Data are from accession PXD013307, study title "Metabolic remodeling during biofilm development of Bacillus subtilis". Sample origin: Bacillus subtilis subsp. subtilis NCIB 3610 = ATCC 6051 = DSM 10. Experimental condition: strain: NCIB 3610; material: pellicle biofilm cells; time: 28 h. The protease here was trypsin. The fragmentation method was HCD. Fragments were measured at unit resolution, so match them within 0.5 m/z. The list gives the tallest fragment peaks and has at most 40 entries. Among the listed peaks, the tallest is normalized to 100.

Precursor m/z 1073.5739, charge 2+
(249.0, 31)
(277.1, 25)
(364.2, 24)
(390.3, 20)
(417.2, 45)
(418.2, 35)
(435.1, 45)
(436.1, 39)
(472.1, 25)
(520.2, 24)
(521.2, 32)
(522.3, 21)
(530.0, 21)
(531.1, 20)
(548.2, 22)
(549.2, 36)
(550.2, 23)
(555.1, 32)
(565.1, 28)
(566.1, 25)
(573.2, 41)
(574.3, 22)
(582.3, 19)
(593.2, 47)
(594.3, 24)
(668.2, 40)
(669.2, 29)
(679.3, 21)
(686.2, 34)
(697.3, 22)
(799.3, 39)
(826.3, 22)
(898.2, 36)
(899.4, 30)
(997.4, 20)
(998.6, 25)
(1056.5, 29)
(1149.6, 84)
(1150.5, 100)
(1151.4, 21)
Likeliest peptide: NGYHTILVVPVASSDGFITR (highly likely, 90%)
Mods: none
Chemical formula: C97H152N26O29
Calculated mass: 2145.1219 Da
Precursor mass error: +5.3 ppm
Share of listed intensity explained: 33%
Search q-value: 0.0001
Source protein: Probable phosphatase YqeG (yqeG, P54452)
Location: 130-149
Organism: Bacillus subtilis
Neutral mass: 2145.133 Da
Residues the ladder does not order: N1-H4, P10-D15, G16-R20
Explained peaks:
  472.1 b4
  555.1 b5-H2O
  573.2 b5
  593.2 y5
  594.3 y5 13C
  668.2 b6-H2O
  686.2 b6
  799.3 b7
  898.2 b8
  997.4 b9
  1149.6 y11